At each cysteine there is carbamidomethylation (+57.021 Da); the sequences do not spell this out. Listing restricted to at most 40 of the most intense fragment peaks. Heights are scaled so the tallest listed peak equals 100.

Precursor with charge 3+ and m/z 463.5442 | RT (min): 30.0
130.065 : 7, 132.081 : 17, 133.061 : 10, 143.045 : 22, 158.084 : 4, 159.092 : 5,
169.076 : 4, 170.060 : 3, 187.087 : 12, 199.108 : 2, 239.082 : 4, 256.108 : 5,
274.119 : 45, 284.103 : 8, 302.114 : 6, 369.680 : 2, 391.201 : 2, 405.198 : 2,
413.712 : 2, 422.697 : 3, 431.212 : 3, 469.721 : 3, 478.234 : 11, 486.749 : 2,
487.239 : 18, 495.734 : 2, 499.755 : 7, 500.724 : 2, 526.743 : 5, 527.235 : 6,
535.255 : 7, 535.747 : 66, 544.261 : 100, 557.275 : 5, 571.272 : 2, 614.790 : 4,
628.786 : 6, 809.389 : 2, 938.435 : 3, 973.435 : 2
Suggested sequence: DWPERERSAEN
Estimated probability: 0.90
Mods: none
Formula: C57H85N19O22
Explained intensity: 63%
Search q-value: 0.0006
From protein: Protein purity of essence (LOC113494523, A0A7E5VK81)
Position in protein: 3396-3406
Measured neutral mass: 1387.611 Da
What each peak is:
544.261,y9 2+
535.747,y9-NH3 2+
274.119,a2
133.061,y1
284.103,b2-H2O
535.255,y9-H2O 2+
302.114,b2
628.786,b10 2+
159.092,W immonium
431.212,y7 2+
422.697,y7-NH3 2+
973.435,y8-NH3
495.734,y8 2+

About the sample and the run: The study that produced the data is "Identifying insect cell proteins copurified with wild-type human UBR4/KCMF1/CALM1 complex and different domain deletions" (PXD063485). Species: Trichoplusia ni. Experimental condition: strain: High Five cells; material: purified recombinant human UBR4/KCMF1/CALM1 complex with copurified insect proteins; extract: HisTrap affinity and size-exclusion purification. Proteins were subjected to digestion with Asp-N. The mass spectrometer used was Orbitrap Exploris 480, with HCD as the fragmentation method.